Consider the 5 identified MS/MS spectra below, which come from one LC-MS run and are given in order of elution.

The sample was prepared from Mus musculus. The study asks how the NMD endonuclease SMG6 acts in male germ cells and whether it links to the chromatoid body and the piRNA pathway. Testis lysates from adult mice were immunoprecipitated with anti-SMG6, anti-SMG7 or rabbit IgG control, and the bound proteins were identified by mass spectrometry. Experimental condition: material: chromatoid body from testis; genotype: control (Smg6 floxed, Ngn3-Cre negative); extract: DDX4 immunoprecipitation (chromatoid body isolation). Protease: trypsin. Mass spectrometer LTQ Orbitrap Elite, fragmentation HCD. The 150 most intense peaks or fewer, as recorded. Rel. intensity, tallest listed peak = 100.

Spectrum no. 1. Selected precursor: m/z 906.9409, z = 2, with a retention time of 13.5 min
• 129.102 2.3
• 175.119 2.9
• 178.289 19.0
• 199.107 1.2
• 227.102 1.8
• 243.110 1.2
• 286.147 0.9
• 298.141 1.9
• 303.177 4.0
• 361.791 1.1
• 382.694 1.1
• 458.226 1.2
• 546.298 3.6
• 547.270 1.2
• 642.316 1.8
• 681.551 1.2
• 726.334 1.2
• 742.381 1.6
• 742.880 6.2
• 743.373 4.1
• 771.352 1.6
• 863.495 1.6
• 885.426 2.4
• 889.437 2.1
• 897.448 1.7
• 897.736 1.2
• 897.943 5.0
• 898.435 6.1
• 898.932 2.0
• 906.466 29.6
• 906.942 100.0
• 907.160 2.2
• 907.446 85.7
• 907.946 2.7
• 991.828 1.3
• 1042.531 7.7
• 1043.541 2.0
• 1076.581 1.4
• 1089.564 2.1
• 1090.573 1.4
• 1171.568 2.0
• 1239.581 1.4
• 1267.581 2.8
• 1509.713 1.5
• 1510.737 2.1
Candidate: GAGGGWREPAGAAEATAAGR (highly likely)
Precursor error: +0.5 ppm | Cleavages seen: 6 of 19 | Protein match: RNA helicase (Ddx43, D3Z6P9) | Neutral mass: 1811.867 Da
Peak assignments: 175.119 y1, 303.177 y3, 546.298 y6, 1042.531 y12, 1171.568 y13, 243.110 b4, 642.316 b7, 771.352 b8, 1267.581 b14, 286.147 y3-NH3, 1239.581 a14, 906.942 parent++, 298.141 EPA internal, 907.446 parent++ iso1, 907.946 parent++ iso2, 1043.541 y12 iso1

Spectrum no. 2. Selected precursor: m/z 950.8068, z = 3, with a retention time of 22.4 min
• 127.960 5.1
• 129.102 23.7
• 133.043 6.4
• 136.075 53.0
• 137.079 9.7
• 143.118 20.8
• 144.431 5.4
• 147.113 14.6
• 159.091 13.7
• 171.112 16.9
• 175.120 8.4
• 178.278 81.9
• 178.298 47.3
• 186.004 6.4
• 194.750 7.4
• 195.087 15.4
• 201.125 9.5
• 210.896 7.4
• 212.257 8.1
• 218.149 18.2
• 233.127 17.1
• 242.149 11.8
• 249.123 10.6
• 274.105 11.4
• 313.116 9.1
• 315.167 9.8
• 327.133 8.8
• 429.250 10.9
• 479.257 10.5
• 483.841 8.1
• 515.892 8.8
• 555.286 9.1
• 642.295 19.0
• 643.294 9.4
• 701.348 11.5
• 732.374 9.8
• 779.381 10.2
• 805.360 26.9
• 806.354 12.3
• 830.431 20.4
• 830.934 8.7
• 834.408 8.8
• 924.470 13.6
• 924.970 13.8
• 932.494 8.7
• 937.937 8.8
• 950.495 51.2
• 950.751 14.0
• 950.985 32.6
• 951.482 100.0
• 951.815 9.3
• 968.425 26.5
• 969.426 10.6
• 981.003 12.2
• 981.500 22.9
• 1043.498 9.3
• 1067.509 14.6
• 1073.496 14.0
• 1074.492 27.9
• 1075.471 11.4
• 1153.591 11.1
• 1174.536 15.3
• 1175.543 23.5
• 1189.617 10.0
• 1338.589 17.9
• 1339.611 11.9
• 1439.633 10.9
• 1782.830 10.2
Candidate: GLASGC(cam)SGSLLSTPVC(cam)NPNKAVFTVDAK (highly likely)
Precursor error: -2.3 ppm | Cleavages seen: 8 of 27 | Protein match: PAS domain-containing serine/threonine-protein kinase (Pask, Q8CEE6) | Neutral mass: 2849.399 Da
Peak assignments: 147.113 y1, 218.149 y2, 732.374 y13++, 830.431 y15++, 924.470 y17++, 981.003 y18++, 171.112 b2, 242.149 b3, 129.102 y1-H2O, 201.125 y2-NH3, 315.167 y3-H2O, 143.118 a2, 133.043 immonium C(cam), 830.934 y15++ iso1, 924.970 y17++ iso1, 981.500 y18++ iso1
Probable second peptide in the scan: HGQGVYYYVNNDTYTGEWFNHQR (3+, m/z 950.09): 175.120 y1, 195.087 b2, 642.295 b6, 701.348 y5, 805.360 b7, 968.425 b8, 1073.496 y8, 1174.536 y9

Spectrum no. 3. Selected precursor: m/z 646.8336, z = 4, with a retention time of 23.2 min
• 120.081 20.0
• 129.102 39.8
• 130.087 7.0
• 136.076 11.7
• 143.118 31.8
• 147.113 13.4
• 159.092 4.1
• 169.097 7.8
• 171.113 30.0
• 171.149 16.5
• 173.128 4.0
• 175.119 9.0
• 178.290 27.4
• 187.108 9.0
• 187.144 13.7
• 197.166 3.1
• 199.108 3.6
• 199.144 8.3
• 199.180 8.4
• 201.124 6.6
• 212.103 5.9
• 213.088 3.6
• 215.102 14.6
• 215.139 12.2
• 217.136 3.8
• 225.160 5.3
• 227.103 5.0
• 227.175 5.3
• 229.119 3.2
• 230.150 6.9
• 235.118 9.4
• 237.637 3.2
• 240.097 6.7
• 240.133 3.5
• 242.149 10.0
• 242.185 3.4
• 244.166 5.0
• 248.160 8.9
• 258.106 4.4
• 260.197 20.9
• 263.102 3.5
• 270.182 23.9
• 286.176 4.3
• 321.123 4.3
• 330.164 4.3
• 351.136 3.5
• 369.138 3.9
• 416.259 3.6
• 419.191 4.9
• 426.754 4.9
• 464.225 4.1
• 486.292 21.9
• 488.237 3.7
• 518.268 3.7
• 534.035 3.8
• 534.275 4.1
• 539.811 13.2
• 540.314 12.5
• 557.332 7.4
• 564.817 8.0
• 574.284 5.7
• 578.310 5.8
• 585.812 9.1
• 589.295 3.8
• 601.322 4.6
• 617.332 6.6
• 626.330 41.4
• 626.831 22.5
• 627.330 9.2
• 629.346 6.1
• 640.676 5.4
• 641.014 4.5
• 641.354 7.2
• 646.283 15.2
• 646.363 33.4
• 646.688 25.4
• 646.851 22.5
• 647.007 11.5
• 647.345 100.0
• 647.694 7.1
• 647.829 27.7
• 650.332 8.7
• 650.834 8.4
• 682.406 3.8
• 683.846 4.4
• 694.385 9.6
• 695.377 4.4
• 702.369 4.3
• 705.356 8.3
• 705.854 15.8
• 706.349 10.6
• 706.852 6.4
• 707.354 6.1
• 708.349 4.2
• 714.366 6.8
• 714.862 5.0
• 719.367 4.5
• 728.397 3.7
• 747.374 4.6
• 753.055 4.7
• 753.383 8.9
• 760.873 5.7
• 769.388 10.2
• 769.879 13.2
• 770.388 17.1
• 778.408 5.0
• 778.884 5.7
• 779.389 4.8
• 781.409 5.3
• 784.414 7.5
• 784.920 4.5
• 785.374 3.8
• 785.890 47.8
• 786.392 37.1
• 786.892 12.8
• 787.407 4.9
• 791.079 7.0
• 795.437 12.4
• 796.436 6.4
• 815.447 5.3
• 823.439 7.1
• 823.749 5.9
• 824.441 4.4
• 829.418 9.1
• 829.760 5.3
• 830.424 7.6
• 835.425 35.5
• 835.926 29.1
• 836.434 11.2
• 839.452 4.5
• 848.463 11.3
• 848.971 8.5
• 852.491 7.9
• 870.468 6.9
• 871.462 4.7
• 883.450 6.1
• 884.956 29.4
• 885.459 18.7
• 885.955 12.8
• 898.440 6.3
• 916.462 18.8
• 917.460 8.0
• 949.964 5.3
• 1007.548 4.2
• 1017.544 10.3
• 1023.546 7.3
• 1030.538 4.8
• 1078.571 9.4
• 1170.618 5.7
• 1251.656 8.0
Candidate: VDITKETELQQEFDITHAPELK (almost certain)
Precursor error: -0.6 ppm | Cleavages seen: 14 of 21 | Protein match: Protein disulfide-isomerase-like protein of the testis (Pdilt, Q9DAN1) | Neutral mass: 2583.305 Da
Peak assignments: 147.113 y1, 260.197 y2, 486.292 y4, 694.385 y6, 795.437 y7, 1023.546 y9, 1170.618 y10, 585.812 y10++, 650.332 y11++, 714.366 y12++, 719.367 y18+++, 753.055 y19+++, 215.102 b2, 557.332 b5, 916.462 b8, 129.102 y1-H2O, 130.087 y1-NH3, 242.185 y2-H2O, 778.408 y7-NH3, 705.356 y12-H2O++, 705.854 y12-NH3++, 769.388 y13-H2O++, 769.879 y13-NH3++, 770.388 b7-NH3, 187.108 a2, 330.164 DIT internal, 488.237 KETE internal, 120.081 immonium F, 650.834 y11++ iso1, 714.862 y12++ iso1, 753.383 y19+++ iso1, 796.436 y7 iso1, 917.460 b8 iso1

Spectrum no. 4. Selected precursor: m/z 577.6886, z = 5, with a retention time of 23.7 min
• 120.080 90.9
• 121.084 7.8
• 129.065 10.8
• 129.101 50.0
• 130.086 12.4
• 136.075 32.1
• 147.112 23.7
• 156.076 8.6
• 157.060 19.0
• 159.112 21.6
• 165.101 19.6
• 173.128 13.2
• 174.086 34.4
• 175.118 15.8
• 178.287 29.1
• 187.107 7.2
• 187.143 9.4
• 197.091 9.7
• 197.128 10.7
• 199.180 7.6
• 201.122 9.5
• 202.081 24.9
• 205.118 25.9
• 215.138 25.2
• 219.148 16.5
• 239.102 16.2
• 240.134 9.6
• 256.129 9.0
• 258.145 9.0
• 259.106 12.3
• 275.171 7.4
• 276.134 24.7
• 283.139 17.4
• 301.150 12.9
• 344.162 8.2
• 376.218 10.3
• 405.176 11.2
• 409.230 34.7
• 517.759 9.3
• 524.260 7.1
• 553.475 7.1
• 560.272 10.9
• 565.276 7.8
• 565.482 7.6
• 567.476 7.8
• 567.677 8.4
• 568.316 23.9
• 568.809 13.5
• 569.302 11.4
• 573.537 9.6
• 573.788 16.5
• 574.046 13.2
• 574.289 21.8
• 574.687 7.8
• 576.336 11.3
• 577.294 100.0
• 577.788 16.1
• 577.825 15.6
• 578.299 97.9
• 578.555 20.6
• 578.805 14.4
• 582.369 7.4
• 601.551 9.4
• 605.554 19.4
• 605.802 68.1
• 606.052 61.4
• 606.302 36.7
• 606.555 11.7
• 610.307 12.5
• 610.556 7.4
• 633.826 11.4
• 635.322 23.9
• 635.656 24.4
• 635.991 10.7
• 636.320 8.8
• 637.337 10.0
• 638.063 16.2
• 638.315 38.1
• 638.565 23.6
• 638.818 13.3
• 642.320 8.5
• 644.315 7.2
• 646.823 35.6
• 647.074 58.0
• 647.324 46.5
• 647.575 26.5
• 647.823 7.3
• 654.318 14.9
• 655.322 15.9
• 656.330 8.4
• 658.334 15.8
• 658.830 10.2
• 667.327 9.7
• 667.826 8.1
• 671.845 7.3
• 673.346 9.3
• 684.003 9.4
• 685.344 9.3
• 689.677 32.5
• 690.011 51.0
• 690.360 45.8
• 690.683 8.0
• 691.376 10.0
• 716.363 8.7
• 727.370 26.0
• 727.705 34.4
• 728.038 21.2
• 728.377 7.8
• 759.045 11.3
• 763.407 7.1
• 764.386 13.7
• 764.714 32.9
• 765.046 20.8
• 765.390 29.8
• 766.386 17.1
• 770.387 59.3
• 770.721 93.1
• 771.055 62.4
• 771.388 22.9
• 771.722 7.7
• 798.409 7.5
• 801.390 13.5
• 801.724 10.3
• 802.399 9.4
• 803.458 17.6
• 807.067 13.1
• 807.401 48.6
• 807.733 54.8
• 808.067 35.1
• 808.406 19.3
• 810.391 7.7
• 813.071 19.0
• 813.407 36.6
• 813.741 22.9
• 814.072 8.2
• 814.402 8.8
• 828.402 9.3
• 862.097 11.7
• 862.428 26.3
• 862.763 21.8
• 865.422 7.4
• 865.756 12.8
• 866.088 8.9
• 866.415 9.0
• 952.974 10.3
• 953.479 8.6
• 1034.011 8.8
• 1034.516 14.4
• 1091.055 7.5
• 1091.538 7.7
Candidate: NSVFQEIYHEREEYEKLNSLTQK (highly likely)
Precursor error: +0.9 ppm | Cleavages seen: 11 of 22 | Protein match: Serine/threonine-protein kinase 31 (Stk31, Q99MW1) | Neutral mass: 2883.407 Da
Peak assignments: 147.112 y1, 275.171 y2, 376.218 y3, 803.458 y7, 635.322 y15+++, 1034.011 y16++, 689.677 y16+++, 727.370 y17+++, 770.387 y18+++, 813.071 y19+++, 862.097 y20+++, 202.081 b2, 301.150 b3, 129.101 y1-H2O, 130.086 y1-NH3, 258.145 y2-NH3, 673.346 y6-NH3, 283.139 b3-H2O, 801.390 b7-NH3, 174.086 a2, 574.289 parent-NH3^5, 405.176 FQE internal, 120.080 immonium F, 136.075 immonium Y, 121.084 immonium F iso1, 635.656 y15+++ iso1, 635.991 y15+++ iso2, 636.320 y15+++ iso3, 690.011 y16+++ iso1, 727.705 y17+++ iso1, 728.038 y17+++ iso2, 728.377 y17+++ iso3, 770.721 y18+++ iso1, 771.055 y18+++ iso2, 771.388 y18+++ iso3, 802.399 b7-NH3 iso1, 813.407 y19+++ iso1, 813.741 y19+++ iso2, 814.072 y19+++ iso3, 862.428 y20+++ iso1, 862.763 y20+++ iso2, 1034.516 y16++ iso1

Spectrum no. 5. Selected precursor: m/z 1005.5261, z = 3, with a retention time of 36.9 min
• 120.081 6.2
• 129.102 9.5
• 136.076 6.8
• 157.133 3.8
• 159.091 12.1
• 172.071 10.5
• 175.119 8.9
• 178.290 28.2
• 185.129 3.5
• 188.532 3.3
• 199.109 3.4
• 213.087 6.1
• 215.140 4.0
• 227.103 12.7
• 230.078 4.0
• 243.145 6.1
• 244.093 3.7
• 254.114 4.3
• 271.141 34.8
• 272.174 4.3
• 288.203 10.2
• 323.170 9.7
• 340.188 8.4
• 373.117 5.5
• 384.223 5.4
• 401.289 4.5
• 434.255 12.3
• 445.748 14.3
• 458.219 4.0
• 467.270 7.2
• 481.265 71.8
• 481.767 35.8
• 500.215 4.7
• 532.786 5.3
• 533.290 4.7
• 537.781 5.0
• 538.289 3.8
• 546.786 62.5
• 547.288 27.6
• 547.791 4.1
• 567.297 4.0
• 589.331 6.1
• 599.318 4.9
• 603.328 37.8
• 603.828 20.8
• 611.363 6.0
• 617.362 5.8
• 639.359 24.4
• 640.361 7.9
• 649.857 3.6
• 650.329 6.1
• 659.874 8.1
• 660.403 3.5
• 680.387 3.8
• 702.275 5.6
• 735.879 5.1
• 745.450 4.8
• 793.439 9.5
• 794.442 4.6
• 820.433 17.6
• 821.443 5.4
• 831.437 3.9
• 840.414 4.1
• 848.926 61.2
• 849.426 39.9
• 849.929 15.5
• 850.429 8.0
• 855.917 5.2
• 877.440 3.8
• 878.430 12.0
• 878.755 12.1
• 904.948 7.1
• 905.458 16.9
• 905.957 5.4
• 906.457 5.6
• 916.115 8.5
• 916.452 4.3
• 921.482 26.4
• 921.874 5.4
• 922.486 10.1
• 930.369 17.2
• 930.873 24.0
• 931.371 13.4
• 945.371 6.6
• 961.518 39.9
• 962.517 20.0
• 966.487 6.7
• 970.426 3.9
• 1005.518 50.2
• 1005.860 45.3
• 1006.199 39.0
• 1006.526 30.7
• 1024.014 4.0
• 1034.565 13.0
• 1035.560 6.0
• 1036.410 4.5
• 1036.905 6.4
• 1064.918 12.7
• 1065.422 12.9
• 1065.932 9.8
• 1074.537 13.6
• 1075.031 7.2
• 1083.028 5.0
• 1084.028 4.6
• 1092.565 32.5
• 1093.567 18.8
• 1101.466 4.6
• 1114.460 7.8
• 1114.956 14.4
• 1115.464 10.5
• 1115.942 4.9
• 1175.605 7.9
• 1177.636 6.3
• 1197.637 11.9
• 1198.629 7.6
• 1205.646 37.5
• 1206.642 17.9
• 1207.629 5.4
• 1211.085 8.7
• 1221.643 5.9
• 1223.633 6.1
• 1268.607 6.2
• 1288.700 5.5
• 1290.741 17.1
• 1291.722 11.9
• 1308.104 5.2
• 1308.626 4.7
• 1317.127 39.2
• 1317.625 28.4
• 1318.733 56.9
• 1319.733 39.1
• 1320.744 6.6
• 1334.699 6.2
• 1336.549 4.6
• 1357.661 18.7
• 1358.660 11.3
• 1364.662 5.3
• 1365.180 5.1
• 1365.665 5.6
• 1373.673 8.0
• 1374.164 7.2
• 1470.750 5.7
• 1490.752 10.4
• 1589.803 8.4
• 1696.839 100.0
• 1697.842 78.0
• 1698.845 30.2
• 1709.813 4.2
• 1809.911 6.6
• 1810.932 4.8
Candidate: RGPGGTLPGPAMLIPELC(cam)YLTGLTDKMR (almost certain)
Precursor error: +0.4 ppm | Cleavages seen: 16 of 27 | Protein match: Piwi-like protein 1 (Piwil1, Q9JMB7) | Neutral mass: 3013.556 Da
Peak assignments: 175.119 y1, 434.255 y3, 650.329 y5, 820.433 y7, 921.482 y8, 1034.565 y9, 1197.637 y10, 599.318 y10++, 1357.661 y11, 1470.750 y12, 735.879 y12++, 1696.839 y14, 848.926 y14++, 1809.911 y15, 905.458 y15++, 639.359 b7, 793.439 b9, 445.748 b10++, 961.518 b11, 481.265 b11++, 1092.565 b12, 546.786 b12++, 1205.646 b13, 603.328 b13++, 1318.733 b14, 659.874 b14++, 840.414 y14-NH3++, 537.781 b12-H2O++, 611.363 a7, 1290.741 a14, 199.109 PE-CO internal, 215.140 TL internal, 227.103 PE internal, 323.170 PGPA internal, 340.188 IPE internal, 500.215 PELC(cam) internal, 567.297 PGPAML internal, 136.076 immonium Y, 481.767 b11++ iso1, 547.288 b12++ iso1, 547.791 b12++ iso2, 603.828 b13++ iso1, 640.361 b7 iso1, 794.442 b9 iso1, 821.443 y7 iso1, 849.426 y14++ iso1, 849.929 y14++ iso2, 850.429 y14++ iso3, 905.957 y15++ iso1, 906.457 y15++ iso2, 922.486 y8 iso1, 962.517 b11 iso1, 1035.560 y9 iso1, 1093.567 b12 iso1, 1206.642 b13 iso1, 1319.733 b14 iso1, 1320.744 b14 iso2, 1358.660 y11 iso1, 1697.842 y14 iso1, 1698.845 y14 iso2